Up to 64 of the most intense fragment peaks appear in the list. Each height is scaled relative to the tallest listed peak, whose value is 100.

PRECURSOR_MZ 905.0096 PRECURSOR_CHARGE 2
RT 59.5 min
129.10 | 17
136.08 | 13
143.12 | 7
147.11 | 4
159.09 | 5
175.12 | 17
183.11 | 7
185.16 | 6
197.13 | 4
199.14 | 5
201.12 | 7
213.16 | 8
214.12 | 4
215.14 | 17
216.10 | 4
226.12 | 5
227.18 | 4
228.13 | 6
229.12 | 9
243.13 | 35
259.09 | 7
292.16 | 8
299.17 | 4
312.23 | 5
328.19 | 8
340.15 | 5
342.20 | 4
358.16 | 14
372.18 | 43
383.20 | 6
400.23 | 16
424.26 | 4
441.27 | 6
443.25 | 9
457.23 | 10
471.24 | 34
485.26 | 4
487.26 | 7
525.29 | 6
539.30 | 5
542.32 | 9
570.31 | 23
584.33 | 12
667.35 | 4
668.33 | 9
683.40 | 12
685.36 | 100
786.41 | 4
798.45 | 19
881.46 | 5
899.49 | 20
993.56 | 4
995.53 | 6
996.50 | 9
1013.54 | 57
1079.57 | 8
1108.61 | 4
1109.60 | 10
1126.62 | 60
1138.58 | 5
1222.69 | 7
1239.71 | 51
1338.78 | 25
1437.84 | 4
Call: LEEVVILNTIPTSPQR (confidence 99%)
Modifications: none | Cleavages seen: 12 of 15 | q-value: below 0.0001 | Observed mass: 1808.005 Da
Assigned peaks:
  685.36 y_6
  1126.62 y_10
  1013.54 y_9
  1239.71 y_11
  372.18 b_3
  243.13 b_2
  471.24 b_4
  1338.78 y_12
  570.31 b_5
  899.49 y_8
  798.45 y_7
  215.14 a_2
  175.12 y_1
  400.23 y_3
  358.16 EEV internal
  683.40 b_6
  457.23 EEVV internal
  1109.60 y_10-NH3
  668.33 y_6-NH3
  996.50 y_9-NH3
  542.32 a_5
  443.25 a_4
  229.12 EV internal
  213.16 VI internal
  328.19 EVV internal
  487.26 y_4
  259.09 EE internal
  1222.69 y_11-NH3
  201.12 EV-CO internal
  441.27 EVVI internal
  228.13 LN internal
  995.53 y_9-H2O
  383.20 y_3-NH3
  185.16 VI-CO internal
  340.15 EEV-H2O internal
  312.23 VVI internal
  199.14 VV internal
  226.12 PQ internal
  227.18 IL internal
  216.10 NT internal
  993.56 b_9-H2O
  1437.84 y_13
  1108.61 y_10-H2O
  667.35 y_6-H2O

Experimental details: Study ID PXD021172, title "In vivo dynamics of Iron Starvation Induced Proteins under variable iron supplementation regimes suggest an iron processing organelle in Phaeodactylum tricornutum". The biological source of the sample is Phaeodactylum tricornutum. Recorded for this sample: material: cells. The digest was prepared with trypsin. The data come from Q Exactive Plus.